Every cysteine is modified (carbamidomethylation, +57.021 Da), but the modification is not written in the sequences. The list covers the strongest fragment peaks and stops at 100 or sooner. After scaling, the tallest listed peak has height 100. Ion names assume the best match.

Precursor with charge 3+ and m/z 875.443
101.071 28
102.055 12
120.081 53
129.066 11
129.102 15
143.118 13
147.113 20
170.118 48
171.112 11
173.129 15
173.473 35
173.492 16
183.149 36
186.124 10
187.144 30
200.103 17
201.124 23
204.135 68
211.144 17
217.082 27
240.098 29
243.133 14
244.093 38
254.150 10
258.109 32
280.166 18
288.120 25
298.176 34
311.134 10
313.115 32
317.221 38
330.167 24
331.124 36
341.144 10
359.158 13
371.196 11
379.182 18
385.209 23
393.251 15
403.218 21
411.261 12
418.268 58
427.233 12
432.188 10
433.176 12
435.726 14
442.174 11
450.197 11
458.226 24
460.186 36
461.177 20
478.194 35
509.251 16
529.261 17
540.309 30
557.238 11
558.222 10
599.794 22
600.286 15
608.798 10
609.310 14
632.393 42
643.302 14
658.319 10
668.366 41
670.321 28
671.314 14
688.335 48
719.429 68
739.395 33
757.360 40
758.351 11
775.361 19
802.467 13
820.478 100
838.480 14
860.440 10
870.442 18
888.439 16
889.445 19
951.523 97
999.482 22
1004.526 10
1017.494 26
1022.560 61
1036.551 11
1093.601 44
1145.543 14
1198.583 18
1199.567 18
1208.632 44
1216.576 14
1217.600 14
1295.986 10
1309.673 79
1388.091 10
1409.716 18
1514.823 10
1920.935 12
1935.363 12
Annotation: {"y1": 147.113, "y2": 204.135, "y3": 317.221, "y4": 418.268, "y5": 632.393, "y6": 719.429, "y7": 820.478, "y8": 951.523, "y9": 1022.560, "y10": 1093.601, "y11": 1208.632, "y12": 1309.673, "b2": 244.093, "b3": 331.124, "b4": 478.194, "b6": 688.335, "b7": 775.361, "b8": 888.439, "b9": 1017.494, "b10": 1145.543, "b11": 1216.576, "y1-H2O": 129.102, "y2-H2O": 186.124, "y4-NH3++": 201.124, "y7-H2O": 802.467, "y9-H2O": 1004.526, "y16-NH3++": 860.440, "b3-H2O": 313.115, "b4-H2O": 460.186, "b5-H2O": 557.238, "b5-NH3": 558.222, "b6-H2O": 670.321, "b6-NH3": 671.314, "b7-H2O": 757.360, "b8-H2O": 870.442, "b9-H2O": 999.482, "b11-H2O": 1198.583, "b11-NH3": 1199.567, "a1": 101.071, "a4": 450.197, "int AV-CO": 143.118, "int AV": 171.112, "int PI-CO": 183.149, "int QA": 200.103, "int PI": 211.144, "int TD": 217.082, "int EQ-H2O": 240.098, "int LE": 243.133, "int EQ": 258.109, "int PIS-H2O": 280.166, "int TDA": 288.120, "int PIS": 298.176, "int SLE": 330.167, "int TDAA": 359.158, "int LEQ": 371.196, "int TSK[hydroxyisobutyryl]-H2O": 385.209, "int TSK[hydroxyisobutyryl]": 403.218, "int PISL": 411.261, "int SLEQ": 458.226, "int PISLEQ": 668.366, "imm(E)": 102.055, "imm(F)": 120.081}
Peptide candidates:
1. QDSFPISLEQAVTDAAMTSK[hydroxyisobutyryl]TLGK | 90%
Modifications: hydroxyisobutyrylation on K20 | Formula: C113H186N28O41S | Calculated mass: 2623.3051 Da | Cleavages seen: 21 of 23 | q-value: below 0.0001 | Source protein: Microtubule-associated protein 2 (Map2, P20357) | Organism: Mus musculus

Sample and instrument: Sample: Mus musculus. Peptides were generated by digestion with trypsin. MS/MS on Q Exactive Plus, fragmentation by HCD.